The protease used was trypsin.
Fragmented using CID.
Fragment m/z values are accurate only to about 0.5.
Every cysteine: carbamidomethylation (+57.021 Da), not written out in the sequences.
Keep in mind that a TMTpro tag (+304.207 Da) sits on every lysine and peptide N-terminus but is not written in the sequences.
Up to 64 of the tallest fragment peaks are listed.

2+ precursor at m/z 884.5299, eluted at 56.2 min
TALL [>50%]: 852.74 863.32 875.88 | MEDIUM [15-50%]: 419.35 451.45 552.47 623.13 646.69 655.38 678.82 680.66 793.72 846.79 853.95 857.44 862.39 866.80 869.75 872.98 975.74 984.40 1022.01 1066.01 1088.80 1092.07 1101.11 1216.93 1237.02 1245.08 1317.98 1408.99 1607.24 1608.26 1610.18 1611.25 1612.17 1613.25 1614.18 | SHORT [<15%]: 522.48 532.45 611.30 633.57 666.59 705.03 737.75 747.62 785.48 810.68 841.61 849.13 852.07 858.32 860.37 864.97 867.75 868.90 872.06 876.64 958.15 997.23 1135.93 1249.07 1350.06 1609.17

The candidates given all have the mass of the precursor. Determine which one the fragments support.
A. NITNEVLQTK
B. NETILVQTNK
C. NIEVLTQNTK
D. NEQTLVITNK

NITNEVLQTK, option A. Matches (b and y ions) = 17 for A, 7 for B, 9 for C and 6 for D.

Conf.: 99%
Peak annotations: 875.88 is parent-18^2, 451.45 is y1, 975.74 is b6, 1088.80 is b7, 1216.93 is b8, 793.72 is y4, 552.47 is y2, 680.66 is y3, 1237.02 is y8, 419.35 is b1, 1022.01 is y6, 1317.98 is b9, 1135.93 is y7, 532.45 is b2, 633.57 is b3, 747.62 is b4, 1350.06 is y9